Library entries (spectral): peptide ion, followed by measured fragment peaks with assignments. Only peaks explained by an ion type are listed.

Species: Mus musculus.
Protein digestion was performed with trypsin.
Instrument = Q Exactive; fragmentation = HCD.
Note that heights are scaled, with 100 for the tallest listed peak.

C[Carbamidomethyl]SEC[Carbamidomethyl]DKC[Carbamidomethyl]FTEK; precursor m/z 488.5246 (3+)
102.06   17 "imm. E" / 120.08   26 "imm. F" / 129.10   100 "y1-H2O" / 130.09   50 "y1-NH3" / 133.04   60 "a1" / 147.11   95 "y1" / 189.09   13 "int(SE-CO)" / 217.08   7 "int(SE)"
220.07   17 "a2" / 248.07   13 "b2" / 258.14   18 "y2-H2O" / 276.06   7 "int(C[Carbamidomethyl]D)" / 276.16   14 "y2" / 377.11   9 "b3" / 377.20   19 "y3" / 406.70   8 "y6 2+"
464.22   6 "y7 2+" / 482.52   10 "prec-H2O 3+" / 524.27   16 "y4" / 544.23   26 "y8 2+" / 599.75   26 "y9-H2O 2+" / 608.75   8 "y9 2+" / 643.26   6 "y10-H2O 2+" / 652.27   32 "y10 2+"
684.30   22 "y5" / 927.42   9 "y7"
Probability: 99%

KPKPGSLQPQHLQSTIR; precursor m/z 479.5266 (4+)
101.07   24 "imm. Q" / 110.07   55 "imm. H" / 175.12   36 "y1" / 198.12   11 "int(QP-CO)" / 226.12   34 "int(QP)" / 226.15   62 "b2" / 242.11   10 "int(PGS)" / 251.15   9 "int(HL)"
354.72   19 "b7 2+" / 355.20   9 "int(PGSL)" / 360.54   20 "y9 3+" / 363.18   17 "int(PQH)" / 418.75   13 "b8 2+" / 427.75   49 "y7 2+" / 475.27   10 "prec-NH3 4+" / 475.52   11 "prec-NH3 4+ M+1"
476.28   37 "y4" / 482.77   18 "y8-H2O 2+" / 483.26   54 "y8-NH3 2+" / 521.29   12 "y14 3+" / 540.30   100 "y9 2+" / 587.31   16 "y5-NH3" / 595.32   23 "y10-H2O 2+" / 595.82   51 "y10-NH3 2+"
604.34   56 "y5" / 717.42   42 "y6" / 772.91   19 "y14-NH3 2+" / 781.42   42 "y14 2+" / 781.93   54 "y14 2+ M+1" / 854.48   45 "y7" / 1079.59   29 "y9"
Probability: 99%